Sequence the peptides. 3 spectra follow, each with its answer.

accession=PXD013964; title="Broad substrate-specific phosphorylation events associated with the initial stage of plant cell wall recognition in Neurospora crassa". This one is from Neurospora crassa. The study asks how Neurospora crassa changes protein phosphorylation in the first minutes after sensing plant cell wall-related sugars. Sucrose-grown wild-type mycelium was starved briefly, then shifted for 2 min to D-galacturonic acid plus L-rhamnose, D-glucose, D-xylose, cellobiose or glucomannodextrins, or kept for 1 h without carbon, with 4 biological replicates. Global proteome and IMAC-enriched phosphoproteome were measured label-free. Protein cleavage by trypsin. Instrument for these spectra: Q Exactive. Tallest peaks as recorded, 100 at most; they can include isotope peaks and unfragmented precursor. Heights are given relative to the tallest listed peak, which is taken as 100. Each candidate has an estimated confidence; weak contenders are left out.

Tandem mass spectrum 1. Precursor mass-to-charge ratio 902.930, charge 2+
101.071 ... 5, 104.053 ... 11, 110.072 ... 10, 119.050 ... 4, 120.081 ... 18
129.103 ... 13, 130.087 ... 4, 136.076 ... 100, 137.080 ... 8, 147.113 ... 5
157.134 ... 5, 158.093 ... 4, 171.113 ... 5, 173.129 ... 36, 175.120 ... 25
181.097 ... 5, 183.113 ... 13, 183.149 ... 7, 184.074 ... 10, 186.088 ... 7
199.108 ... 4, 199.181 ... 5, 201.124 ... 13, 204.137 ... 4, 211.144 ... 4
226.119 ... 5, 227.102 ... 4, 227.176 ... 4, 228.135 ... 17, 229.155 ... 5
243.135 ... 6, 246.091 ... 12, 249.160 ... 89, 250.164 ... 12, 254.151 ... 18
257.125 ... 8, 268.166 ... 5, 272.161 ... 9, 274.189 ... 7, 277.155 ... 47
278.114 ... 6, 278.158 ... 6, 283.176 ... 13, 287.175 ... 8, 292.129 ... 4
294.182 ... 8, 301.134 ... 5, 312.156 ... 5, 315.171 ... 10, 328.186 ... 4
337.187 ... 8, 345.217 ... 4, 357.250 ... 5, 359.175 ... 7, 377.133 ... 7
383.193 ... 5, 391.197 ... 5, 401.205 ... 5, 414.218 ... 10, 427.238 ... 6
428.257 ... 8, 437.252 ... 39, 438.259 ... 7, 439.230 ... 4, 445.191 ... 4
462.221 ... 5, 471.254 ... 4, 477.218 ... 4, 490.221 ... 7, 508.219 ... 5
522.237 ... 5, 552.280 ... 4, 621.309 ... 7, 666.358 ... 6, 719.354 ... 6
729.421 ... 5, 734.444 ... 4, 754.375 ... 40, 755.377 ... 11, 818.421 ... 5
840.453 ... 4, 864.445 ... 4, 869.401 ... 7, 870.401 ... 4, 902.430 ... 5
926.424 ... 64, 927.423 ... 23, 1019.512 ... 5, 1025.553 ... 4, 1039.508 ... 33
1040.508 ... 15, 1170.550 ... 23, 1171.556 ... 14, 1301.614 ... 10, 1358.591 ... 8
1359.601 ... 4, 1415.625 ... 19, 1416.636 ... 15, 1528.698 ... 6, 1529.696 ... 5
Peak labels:
Imm-Y: 136.076
a2: 249.160
y8: 926.424
b2: 277.155
y6: 754.375
y3: 437.252
y9: 1039.508
y1: 175.120
y10: 1170.550
y8+i: 927.423
y13: 1415.625
internal LGG: 228.135
y13+i: 1416.636
y9+i: 1040.508
y10+i: 1171.556
a2+i: 250.164
internal GGM: 246.091
y6+i: 755.377
Imm-M: 104.053
Imm-Y+i: 137.080
internal LGGM: 359.175
y7: 869.401
y2: 274.189
internal GGMM: 377.133
y3+i: 438.259
b2+i: 278.158
internal LG: 171.113
internal LL-28: 199.181
y7+i: 870.401
y1-17: 158.093
internal LL: 227.176
y4: 552.280
Match: YLLGGMMIGDTTDYVR, 99%
Order taken from the database: Y1-L2, G4-M6

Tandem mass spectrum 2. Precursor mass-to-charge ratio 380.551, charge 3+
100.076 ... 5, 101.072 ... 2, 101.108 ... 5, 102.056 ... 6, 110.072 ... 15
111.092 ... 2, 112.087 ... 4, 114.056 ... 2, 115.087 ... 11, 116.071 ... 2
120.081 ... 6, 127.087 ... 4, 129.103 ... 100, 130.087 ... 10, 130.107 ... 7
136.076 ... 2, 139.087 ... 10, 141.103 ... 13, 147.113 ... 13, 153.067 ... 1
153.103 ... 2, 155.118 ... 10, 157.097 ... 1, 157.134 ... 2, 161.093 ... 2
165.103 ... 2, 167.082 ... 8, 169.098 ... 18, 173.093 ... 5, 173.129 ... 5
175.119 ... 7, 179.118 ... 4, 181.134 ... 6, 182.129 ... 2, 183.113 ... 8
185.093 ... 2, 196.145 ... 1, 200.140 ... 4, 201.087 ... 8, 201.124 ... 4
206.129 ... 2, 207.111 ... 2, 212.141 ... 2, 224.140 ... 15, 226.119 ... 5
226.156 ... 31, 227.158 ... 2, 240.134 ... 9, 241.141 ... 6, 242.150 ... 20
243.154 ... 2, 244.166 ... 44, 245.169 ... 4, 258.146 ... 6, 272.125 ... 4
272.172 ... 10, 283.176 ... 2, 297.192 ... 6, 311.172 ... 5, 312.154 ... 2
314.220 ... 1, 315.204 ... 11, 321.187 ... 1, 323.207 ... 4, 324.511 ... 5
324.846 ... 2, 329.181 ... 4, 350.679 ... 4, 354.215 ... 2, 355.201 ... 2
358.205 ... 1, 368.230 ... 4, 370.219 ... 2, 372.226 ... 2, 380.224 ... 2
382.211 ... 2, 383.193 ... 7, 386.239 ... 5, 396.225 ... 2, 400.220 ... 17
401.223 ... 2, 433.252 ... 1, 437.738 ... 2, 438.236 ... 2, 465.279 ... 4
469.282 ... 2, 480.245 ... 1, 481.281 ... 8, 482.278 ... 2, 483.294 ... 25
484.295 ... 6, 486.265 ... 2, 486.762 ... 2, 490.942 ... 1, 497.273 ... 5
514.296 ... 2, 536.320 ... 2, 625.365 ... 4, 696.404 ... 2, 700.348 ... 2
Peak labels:
y1-18: 129.103
y2: 244.166
y2-18: 226.156
b4: 483.294
b2: 242.150
b2-18: 224.140
y1: 147.113
y1-17: 130.087
y1-18+i: 130.107
b4+i: 484.295
Imm-K: 101.108
y6^2: 329.181
y3-18: 323.207
b4-18: 465.279
y2+i: 245.169
b2+i: 243.154
Imm-Q: 101.072
y2-18+i: 227.158
y4: 469.282
Match: LQQITSQPPK, 95%
Order taken from the database: L1-Q2, Q3-I4, T5-S6, Q7-P8

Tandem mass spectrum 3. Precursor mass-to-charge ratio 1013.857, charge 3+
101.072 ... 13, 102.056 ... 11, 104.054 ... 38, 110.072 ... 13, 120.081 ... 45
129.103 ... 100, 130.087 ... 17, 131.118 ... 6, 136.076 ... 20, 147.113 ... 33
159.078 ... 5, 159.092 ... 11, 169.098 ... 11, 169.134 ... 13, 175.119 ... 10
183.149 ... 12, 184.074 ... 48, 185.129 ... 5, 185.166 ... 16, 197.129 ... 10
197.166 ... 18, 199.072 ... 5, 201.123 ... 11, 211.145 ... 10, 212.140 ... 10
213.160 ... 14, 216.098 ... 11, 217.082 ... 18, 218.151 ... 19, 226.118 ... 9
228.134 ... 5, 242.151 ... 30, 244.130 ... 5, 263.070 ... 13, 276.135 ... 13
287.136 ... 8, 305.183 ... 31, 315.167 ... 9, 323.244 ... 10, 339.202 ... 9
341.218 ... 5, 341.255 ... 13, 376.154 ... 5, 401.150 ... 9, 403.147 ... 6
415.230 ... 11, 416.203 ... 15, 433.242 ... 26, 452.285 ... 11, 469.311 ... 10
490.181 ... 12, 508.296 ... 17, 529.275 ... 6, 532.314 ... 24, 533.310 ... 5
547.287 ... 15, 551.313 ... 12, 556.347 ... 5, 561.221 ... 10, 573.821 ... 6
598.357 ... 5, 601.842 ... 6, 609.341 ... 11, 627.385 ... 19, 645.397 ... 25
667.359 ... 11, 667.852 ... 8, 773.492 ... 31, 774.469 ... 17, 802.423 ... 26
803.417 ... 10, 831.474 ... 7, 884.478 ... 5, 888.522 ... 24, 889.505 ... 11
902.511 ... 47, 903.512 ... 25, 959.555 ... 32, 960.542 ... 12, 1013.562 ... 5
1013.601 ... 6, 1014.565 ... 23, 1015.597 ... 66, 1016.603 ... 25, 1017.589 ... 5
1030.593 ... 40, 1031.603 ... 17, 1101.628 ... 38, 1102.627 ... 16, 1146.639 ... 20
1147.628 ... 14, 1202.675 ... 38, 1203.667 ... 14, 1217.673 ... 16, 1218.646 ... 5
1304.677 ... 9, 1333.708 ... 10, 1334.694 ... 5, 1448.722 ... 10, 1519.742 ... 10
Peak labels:
y1-18: 129.103
b10: 1015.597
b9: 902.511
Imm-F: 120.081
y10: 1030.593
y11: 1101.628
y12: 1202.675
Imm-M: 104.054
y1: 147.113
y9: 959.555
y7: 773.492
y3: 305.183
internal LQ: 242.151
y4: 433.242
b9+i: 903.512
b10+i: 1016.603
y6: 645.397
y5: 532.314
y8: 888.522
b11: 1146.639
b6: 627.385
y2: 218.151
internal SE: 217.082
y10+i: 1031.603
y1-17: 130.087
b10^2: 508.296
y11+i: 1102.627
b12: 1217.673
internal VL-28: 185.166
internal VL: 213.160
internal AFG: 276.135
Imm-Q: 101.072
b3: 341.255
y11^2: 551.313
internal QS: 216.098
y2-17: 201.123
y4-18: 415.230
b12^2: 609.341
Imm-E: 102.056
b4-17: 452.285
y13^2: 667.359
y13: 1333.708
b3-18: 323.244
b2-17: 211.145
b4: 469.311
internal ADK: 315.167
internal QSA: 287.136
b8: 831.474
internal SEAD: 403.147
y12^2: 601.842
b11^2: 573.821
internal AL: 185.129
internal VQ: 228.134
internal DK: 244.130
internal SE-18: 199.072
internal SA: 159.078
b5: 556.347
internal VLQ: 341.218
Match: KVLQSAFGALMASSEADMTAAADKLVQSAK, 99%
Order taken from the database: K1-L3, F7-G8, S13-D17